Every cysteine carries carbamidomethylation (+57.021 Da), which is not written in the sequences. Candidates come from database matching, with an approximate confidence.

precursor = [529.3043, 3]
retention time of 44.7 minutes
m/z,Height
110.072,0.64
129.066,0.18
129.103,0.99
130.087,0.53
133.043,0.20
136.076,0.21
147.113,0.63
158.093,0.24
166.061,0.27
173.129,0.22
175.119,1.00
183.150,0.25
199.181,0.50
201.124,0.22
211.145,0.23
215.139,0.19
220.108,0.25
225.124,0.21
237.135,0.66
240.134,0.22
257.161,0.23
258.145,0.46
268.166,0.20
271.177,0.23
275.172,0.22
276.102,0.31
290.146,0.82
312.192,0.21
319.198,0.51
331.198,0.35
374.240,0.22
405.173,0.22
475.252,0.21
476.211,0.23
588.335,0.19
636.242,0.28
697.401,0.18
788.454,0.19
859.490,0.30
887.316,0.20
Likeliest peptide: LLNRAETEATLVQK
Confidence: good, 90%
Other possibilities: none found
Mods: none
Molecular formula: C68H120N20O23
Mass error: +4.8 ppm
Share of listed intensity explained: 31%
Backbone bonds with an ion: 5 of 13
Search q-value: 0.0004
Source protein: Coiled-coil domain-containing protein 40 (Ccdc40, Q8BI79)
Protein's organism: Mus musculus
Order not shown by the fragments: L1-E6, E8-L11
Fragment matches: y1-18 at 129.103; y1 at 147.113; y1-17 at 130.087; a2 at 199.181; y2-17 at 258.145; y2-18 at 257.161; y2 at 275.172; y3 at 374.240; y7 at 788.454; b6 at 697.401

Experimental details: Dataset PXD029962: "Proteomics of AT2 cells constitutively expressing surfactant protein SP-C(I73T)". The sample analysed here came from Mus musculus. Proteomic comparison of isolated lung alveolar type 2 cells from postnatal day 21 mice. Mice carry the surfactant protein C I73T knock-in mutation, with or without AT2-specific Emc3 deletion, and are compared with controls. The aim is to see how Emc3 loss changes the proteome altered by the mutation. Experimental condition: strain: C57BL/6J; material: isolated lung alveolar type 2 cells; genotype: wild type (WT/CreERT). Digestion enzyme: trypsin. Instrument: Q Exactive HF; fragmentation: HCD.